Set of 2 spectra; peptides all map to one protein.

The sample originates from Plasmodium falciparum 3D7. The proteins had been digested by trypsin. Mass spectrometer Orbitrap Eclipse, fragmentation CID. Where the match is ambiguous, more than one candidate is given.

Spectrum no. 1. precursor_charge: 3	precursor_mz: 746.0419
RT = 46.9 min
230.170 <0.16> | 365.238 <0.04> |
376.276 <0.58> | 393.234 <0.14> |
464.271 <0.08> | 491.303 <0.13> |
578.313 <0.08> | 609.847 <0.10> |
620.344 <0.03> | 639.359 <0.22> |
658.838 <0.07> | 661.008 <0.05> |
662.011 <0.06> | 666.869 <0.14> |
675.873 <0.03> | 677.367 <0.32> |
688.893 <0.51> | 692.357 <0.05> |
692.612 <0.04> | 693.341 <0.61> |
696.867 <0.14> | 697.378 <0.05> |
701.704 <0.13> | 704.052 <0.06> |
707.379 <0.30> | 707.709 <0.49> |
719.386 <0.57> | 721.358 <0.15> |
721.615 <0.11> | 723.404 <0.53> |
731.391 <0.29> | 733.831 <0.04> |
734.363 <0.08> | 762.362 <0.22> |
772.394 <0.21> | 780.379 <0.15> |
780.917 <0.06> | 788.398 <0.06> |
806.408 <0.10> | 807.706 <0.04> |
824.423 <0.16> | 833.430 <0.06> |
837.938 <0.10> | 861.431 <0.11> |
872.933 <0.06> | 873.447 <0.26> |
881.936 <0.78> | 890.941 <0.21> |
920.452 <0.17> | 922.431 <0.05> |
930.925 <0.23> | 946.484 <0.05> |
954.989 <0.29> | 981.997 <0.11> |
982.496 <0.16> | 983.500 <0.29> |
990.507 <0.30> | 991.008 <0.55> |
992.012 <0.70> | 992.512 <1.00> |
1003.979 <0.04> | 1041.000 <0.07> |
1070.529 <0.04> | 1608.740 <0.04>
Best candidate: (tmt)-YANDS(ph)VK(tmt)NEGEDK(tmt)
Reliability: 99%
Explained peaks:
| m/z | ion |
|---|---|
| 230.170 | cleaved tag |
| 365.238 | a1+ |
| 376.276 | y1+ |
| 393.234 | b1+ |
| 464.271 | b2+ |
| 491.303 | y2+ |
| 578.313 | b3+ |
| 609.847 | b7-H3PO4++ |
| 620.344 | y3+ |
| 639.359 | y7++ |
| 658.838 | b7++ |
| 666.869 | b8-H3PO4++ |
| 677.367 | y4+ |
| 688.893 | y8++ |
| 693.341 | b4+ |
| 723.404 | y9-H3PO4++ |
| 731.391 | b9-H3PO4++ |
| 762.362 | b5-H3PO4+ |
| 772.394 | y9++ |
| 780.379 | b9++ |
| 780.917 | y10-H3PO4++ |
| 788.398 | y5-H2O+ |
| 806.408 | y5+ |
| 824.423 | b11-H3PO4++ |
| 837.938 | y11-H3PO4++ |
| 861.431 | b6-H3PO4+ |
| 881.936 | b12-H3PO4++ |
| 920.452 | y6+ |
| 930.925 | b12++ |

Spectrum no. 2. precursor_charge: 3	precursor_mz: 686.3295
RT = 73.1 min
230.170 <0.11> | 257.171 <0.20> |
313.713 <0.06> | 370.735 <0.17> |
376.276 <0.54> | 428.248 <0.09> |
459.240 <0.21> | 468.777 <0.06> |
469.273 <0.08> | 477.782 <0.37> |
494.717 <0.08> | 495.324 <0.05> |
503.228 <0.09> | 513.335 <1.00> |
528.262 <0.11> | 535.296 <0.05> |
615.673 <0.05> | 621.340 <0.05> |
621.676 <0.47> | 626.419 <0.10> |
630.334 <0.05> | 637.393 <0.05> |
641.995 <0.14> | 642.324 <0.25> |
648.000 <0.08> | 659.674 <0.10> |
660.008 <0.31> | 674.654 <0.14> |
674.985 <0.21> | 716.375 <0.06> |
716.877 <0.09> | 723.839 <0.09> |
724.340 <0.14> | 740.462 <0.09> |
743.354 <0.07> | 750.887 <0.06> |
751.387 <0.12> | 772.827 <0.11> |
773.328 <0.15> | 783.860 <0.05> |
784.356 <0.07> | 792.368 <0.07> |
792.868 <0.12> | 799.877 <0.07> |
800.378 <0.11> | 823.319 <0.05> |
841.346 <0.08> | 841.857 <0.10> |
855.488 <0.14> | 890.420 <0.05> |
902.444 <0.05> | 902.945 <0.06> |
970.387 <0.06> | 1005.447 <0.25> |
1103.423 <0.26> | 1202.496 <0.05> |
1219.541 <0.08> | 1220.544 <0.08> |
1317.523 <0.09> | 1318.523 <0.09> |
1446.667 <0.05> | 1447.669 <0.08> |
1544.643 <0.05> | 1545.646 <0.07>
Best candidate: (tmt)-NDS(ph)NTFDVDNLHK(tmt)
Reliability: 98%
Explained peaks:
| m/z | ion |
|---|---|
| 230.170 | cleaved tag |
| 257.171 | y2++ |
| 313.713 | y3++ |
| 370.735 | y4++ |
| 376.276 | y1+ |
| 428.248 | y5++ |
| 459.240 | b2+ |
| 468.777 | y6-H2O++ |
| 469.273 | y6-NH3++ |
| 477.782 | y6++ |
| 495.324 | y2-H2O+ |
| 513.335 | y2+ |
| 528.262 | b3-H3PO4+ |
| 535.296 | y7++ |
| 626.419 | y3+ |
| 716.375 | y10++ |
| 716.877 | y10++ isotope |
| 740.462 | y4+ |
| 743.354 | b5-H3PO4+ |
| 750.887 | y11-H3PO4++ |
| 792.368 | b12-H3PO4++ |
| 792.868 | b12-H3PO4++ isotope |
| 799.877 | y11++ |
| 800.378 | y11++ isotope |
| 823.319 | b5-H2O+ |
| 855.488 | y5+ |
| 890.420 | b6-H3PO4+ |
| 970.387 | b6-H2O+ |
| 1005.447 | b7-H3PO4+ |
| 1103.423 | b7+ |
| 1202.496 | b8+ |
| 1219.541 | b9-H3PO4+ |
| 1220.544 | b9-H3PO4+ isotope |
| 1317.523 | b9+ |
| 1318.523 | b9+ isotope |
| 1446.667 | b11-H3PO4+ |
| 1447.669 | b11-H3PO4+ isotope |
| 1544.643 | b11+ |
| 1545.646 | b11+ isotope |

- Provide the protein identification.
  Uncharacterized protein (PF3D7_0529800, Q8I3H0).